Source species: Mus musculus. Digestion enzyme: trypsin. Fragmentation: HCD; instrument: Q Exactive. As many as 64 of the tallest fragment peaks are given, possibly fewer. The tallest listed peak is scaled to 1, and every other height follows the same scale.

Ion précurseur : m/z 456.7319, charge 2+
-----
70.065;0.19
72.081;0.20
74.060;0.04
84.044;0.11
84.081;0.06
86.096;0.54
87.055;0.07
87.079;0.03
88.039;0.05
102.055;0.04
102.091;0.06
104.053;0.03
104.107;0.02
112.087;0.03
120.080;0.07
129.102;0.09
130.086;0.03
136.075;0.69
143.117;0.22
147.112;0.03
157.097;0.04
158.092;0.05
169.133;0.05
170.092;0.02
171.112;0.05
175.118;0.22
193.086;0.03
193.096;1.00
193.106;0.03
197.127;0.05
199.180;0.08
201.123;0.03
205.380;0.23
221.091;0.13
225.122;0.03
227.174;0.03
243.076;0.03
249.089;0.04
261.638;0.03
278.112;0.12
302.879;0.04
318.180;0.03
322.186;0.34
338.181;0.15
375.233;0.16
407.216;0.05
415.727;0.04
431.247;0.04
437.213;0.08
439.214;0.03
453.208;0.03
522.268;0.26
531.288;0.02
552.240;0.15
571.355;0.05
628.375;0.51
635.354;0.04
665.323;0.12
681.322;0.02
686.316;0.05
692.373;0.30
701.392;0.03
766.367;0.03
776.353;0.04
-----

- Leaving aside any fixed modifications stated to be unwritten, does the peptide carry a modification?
  Yes - oxidation on M5.

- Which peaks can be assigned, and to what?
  [(86.10, "imm. L/I"), (104.05, "imm. M"), (112.09, "imm. R-NH3"), (136.08, "imm. Y"), (143.12, "GI-CO internal"), (158.09, "y1-NH3"), (171.11, "GI internal"), (175.12, "y1"), (193.10, "a2"), (201.12, "SI internal"), (221.09, "b2"), (261.64, "y4++"), (278.11, "b3"), (318.18, "y5++"), (338.18, "y6-NH3++"), (375.23, "y3"), (522.27, "y4"), (571.36, "y5-CH4SO"), (628.38, "y6-CH4SO"), (635.35, "y5"), (692.37, "y6")]

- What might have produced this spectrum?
  GYGIM[+15.9949]SIR [near certain]

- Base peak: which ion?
  The peak at m/z 193.096 is assigned to a2, which represents the first 2 residues (GY), charge 1+, minus CO.

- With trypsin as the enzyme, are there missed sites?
  None present.

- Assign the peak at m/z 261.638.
  m/z 261.638 is due to y4++, that is, the last 4 residues (MSIR), charge 2+.

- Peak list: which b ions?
  b2 and b3.